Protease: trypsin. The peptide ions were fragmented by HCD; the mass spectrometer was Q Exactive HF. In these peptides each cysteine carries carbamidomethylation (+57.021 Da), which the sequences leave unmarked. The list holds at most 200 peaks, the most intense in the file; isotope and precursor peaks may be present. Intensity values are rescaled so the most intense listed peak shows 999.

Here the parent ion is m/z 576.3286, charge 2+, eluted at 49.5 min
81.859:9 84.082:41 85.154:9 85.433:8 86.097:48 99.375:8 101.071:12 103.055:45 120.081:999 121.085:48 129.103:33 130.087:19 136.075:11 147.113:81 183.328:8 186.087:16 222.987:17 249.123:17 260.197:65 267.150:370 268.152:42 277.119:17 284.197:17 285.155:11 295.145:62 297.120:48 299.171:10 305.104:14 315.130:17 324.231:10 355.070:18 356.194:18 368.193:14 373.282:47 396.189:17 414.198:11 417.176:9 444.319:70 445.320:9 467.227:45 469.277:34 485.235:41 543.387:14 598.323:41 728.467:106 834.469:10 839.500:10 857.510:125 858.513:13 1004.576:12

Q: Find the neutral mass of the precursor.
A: 1150.643 Da = 2 × (m/z − 1.00728).

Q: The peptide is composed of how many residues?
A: It has 10 residues.

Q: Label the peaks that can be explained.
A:
- 147.113: y1
- 260.197: y2
- 373.282: y3
- 444.319: y4
- 543.387: y5
- 728.467: y7
- 857.510: y8
- 1004.576: y9
- 295.145: b2
- 129.103: y1-H2O
- 130.087: y1-NH3
- 839.500: y8-H2O
- 267.150: a2
- 396.189: a3
- 186.087: int. GQ
- 249.123: int. FE-CO
- 277.119: int. FE
- 284.197: int. VAL
- 285.155: int. GQV
- 297.120: int. EGQ-H2O
- 299.171: int. QVA
- 315.130: int. EGQ
- 356.194: int. GQVA
- 414.198: int. EGQV
- 84.082: Imm-K-NH3
- 86.097: Imm-L/I
- 101.071: Imm-Q
- 120.081: Imm-F
- 121.085: Imm-F isotope
- 268.152: a2 isotope
- 445.320: y4 isotope
- 858.513: y8 isotope

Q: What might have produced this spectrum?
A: FFEGQVALLK
Estimated confidence: 99%

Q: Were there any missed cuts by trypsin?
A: Zero missed sites.

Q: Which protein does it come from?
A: Isoleucine--tRNA ligase, cytoplasmic (SMACR_07812, A0A8S8ZH26), residues 660 to 669.

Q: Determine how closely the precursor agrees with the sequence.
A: The calculated m/z comes out at 576.3266, for an error of +3.5 ppm.